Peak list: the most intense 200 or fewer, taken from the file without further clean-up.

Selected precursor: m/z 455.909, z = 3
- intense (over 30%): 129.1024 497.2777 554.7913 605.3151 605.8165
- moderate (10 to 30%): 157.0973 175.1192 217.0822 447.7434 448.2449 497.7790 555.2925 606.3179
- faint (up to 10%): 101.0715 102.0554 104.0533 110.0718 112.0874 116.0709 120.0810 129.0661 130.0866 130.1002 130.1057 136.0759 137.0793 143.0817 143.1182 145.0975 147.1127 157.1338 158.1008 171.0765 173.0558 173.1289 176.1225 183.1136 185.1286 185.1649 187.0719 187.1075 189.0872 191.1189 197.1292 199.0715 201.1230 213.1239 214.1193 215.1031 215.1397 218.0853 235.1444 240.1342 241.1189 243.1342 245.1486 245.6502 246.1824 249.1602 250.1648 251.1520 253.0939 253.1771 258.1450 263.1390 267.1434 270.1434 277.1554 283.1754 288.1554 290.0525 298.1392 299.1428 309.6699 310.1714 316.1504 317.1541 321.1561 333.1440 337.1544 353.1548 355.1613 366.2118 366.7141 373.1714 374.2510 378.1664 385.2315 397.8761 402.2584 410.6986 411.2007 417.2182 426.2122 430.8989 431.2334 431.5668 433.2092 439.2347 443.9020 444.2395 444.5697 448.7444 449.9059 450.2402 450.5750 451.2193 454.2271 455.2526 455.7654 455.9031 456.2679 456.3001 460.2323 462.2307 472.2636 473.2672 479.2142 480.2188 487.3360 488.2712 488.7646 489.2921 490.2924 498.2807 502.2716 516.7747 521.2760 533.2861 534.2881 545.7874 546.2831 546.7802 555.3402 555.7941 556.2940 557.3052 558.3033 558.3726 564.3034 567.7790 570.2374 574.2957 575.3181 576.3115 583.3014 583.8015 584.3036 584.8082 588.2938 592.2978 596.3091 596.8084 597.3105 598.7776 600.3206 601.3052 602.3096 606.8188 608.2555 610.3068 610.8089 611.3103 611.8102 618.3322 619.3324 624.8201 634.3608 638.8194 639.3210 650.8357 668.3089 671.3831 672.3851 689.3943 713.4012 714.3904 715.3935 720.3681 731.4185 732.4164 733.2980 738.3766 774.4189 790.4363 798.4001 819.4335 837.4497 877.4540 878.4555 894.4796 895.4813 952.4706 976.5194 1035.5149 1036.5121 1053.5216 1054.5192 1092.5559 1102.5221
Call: GVTDVYIESARR
Certainty: 99%
Elemental formula: C58H96N18O20
Theoretical neutral mass: 1364.7048 Da
Intensity explained: 86%
Species: Cupriavidus necator
Observed mass: 1364.705 Da
Assignments: 175.1192 (y1), 402.2584 (y3), 489.2921 (y4), 245.1486 (y4++), 618.3322 (y5), 309.6699 (y5++), 731.4185 (y6), 366.2118 (y6++), 894.4796 (y7), 447.7434 (y7++), 497.2777 (y8++), 554.7913 (y9++), 605.3151 (y10++), 157.0973 (b2), 258.1450 (b3), 373.1714 (b4), 596.3091 (b11++), 385.2315 (y3-NH3), 472.2636 (y4-NH3), 600.3206 (y5-H2O), 601.3052 (y5-NH3), 713.4012 (y6-H2O), 714.3904 (y6-NH3), 877.4540 (y7-NH3), 439.2347 (y7-NH3++), 976.5194 (y8-NH3), 488.2712 (y8-H2O++), 488.7646 (y8-NH3++), 545.7874 (y9-H2O++), 240.1342 (b3-H2O), 355.1613 (b4-H2O), 454.2271 (b5-H2O), 129.1024 (a2), 449.9059 (precursor-H2O+++), 173.1289 (internal VT-CO), 183.1136 (internal VT-H2O), 187.1075 (internal DV-CO), 189.0872 (internal TD-CO), 199.0715 (internal TD-H2O), 201.1230 (internal VT), 215.1031 (internal DV), 215.1397 (internal IE-CO), 217.0822 (internal TD), 235.1444 (internal VY-CO), 243.1342 (internal IE), 249.1602 (internal YI-CO), 263.1390 (internal VY), 277.1554 (internal YI), 298.1392 (internal VTD-H2O), 316.1504 (internal VTD), 378.1664 (internal DVY), 479.2142 (internal TDVY), 102.0554 (imm E), 112.0874 (imm R-NH3), 136.0759 (imm Y), 130.1057 (a2 iso1), 137.0793 (imm Y iso1), 158.1008 (b2 iso1), 176.1225 (y1 iso1), 218.0853 (internal TD iso1), 245.6502 (y4++ iso1), 250.1648 (internal YI-CO iso1), 299.1428 (internal VTD-H2O iso1), 310.1714 (y5++ iso1), 317.1541 (internal VTD iso1), 366.7141 (y6++ iso1), 448.2449 (y7++ iso1), 448.7444 (y7++ iso2), 450.2402 (precursor-H2O+++ iso1), 450.5750 (precursor-H2O+++ iso2), 473.2672 (y4-NH3 iso1), 480.2188 (internal TDVY iso1), 490.2924 (y4 iso1), 497.7790 (y8++ iso1), 498.2807 (y8++ iso2), 555.2925 (y9++ iso1), 555.7941 (y9++ iso2), 556.2940 (y9++ iso3), 596.8084 (b11++ iso1), 597.3105 (b11++ iso2), 602.3096 (y5-NH3 iso1), 605.8165 (y10++ iso1), 606.3179 (y10++ iso2), 606.8188 (y10++ iso3), 619.3324 (y5 iso1), 715.3935 (y6-NH3 iso1), 732.4164 (y6 iso1), 878.4555 (y7-NH3 iso1), 895.4813 (y7 iso1)

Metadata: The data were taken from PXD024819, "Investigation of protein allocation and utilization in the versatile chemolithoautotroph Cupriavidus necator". The biological source of the sample is Cupriavidus necator H16. Sample details: strain: H16 (DSM 428); genome: GCA_000009285.2; material: whole cells; setting: chemostat steady state; medium: minimal medium, ammonium limitation (fructose carbon source); dilution rate: 0.20 per hour. Enzymatic digestion was performed using trypsin. These are HCD spectra acquired on Q Exactive HF.